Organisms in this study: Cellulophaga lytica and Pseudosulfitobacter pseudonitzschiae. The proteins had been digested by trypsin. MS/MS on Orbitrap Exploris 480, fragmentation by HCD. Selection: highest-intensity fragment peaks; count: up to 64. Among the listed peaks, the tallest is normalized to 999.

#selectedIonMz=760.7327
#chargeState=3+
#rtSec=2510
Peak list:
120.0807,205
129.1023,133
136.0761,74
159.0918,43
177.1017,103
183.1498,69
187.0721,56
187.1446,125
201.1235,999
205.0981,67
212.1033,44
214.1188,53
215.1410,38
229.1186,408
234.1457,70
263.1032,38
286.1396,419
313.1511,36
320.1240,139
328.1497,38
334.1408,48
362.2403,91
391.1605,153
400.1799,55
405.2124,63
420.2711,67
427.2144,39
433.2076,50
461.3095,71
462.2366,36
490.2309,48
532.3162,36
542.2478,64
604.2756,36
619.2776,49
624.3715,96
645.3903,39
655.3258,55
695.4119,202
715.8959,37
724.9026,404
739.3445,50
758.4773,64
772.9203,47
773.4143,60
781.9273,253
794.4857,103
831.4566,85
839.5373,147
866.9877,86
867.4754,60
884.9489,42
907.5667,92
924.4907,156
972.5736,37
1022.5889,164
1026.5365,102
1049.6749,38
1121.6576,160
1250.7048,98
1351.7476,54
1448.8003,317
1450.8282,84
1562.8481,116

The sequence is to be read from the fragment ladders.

The neutral mass of the precursor (m/z 760.7327, 3+) is 2279.176 Da.

y ladder as read from the C-terminus, with water plus a proton (19.018) as the base:
y2 234.1457: +215.1279 = possibly K + S (order not shown)
y3 362.2403: +128.0946 = K
y4 461.3095: +99.0692 = V
y5 624.3715: +163.0620 = Y
y6 695.4119: +71.0404 = A
y7 794.4857: +99.0738 = V
y8 907.5667: +113.0810 = L/I
y9 1022.5889: +115.0222 = D
y10 1121.6576: +99.0687 = V
y11 1250.7048: +129.0472 = E
y12 1351.7476: +101.0428 = T
y13 1448.8003: +97.0527 = P
y14 1562.8481: +114.0478 = N
What is left from the last y ion to MH+: 717.34 = a gap, not read here

We read the b series from the N-terminus, starting from a proton (1.007):
b2 229.1186: +228.1113 = possibly D + L/I, or E + V, or M + P (order not shown)
b3 286.1396: +57.0210 = G
b4 433.2076: +147.0680 = F
b(n) 619.2776: +186.0700 = possibly W, or A + D, or E + G (order not shown)

The complement of y 1562.8481 lies 99.07 from b 619.2776: V

Sequence with mass gaps: [228.1113 Da]GF[186.0700 Da]VNPTEVDLVAYVK[215.1279 Da]. Leu and Ile weigh the same, so both are written L.

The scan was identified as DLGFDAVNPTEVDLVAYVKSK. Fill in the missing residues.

228.1113: DL, 228.111 by calculation
186.0700: DA, 186.064 by calculation
215.1279: SK, 215.127 by calculation
Peptide mass: 2279.169 Da (calculated).

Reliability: high, 99%
Peak identities: y2 at 234.1457, y3 at 362.2403, y4 at 461.3095, y5 at 624.3715, y6 at 695.4119, y7 at 794.4857, y8 at 907.5667, y9 at 1022.5889, y10 at 1121.6576, y11 at 1250.7048, y12 at 1351.7476, y13 at 1448.8003, y13²⁺ at 724.9026, y14 at 1562.8481, y14²⁺ at 781.9273, y15²⁺ at 831.4566, y16²⁺ at 866.9877, y17²⁺ at 924.4907, y19²⁺ at 1026.5365, b2 at 229.1186, b3 at 286.1396, b4 at 433.2076, b6 at 619.2776, y1-H2O at 129.1023, y13-H2O²⁺ at 715.8959, y14-H2O²⁺ at 772.9203, y14-NH3²⁺ at 773.4143, a2 at 201.1235, a4 at 405.2124, internal GF-CO at 177.1017, internal DA at 187.0721, internal GF at 205.0981, internal NP at 212.1033, internal VN at 214.1188, internal FD at 263.1032, internal NPT at 313.1511, internal GFD at 320.1240, internal PTE at 328.1497, internal FDA at 334.1408, internal GFDA at 391.1605, internal DAVN at 400.1799, internal PTEVD at 542.2478, internal PTEVDL at 655.3258, imm(F) at 120.0807, imm(Y) at 136.0761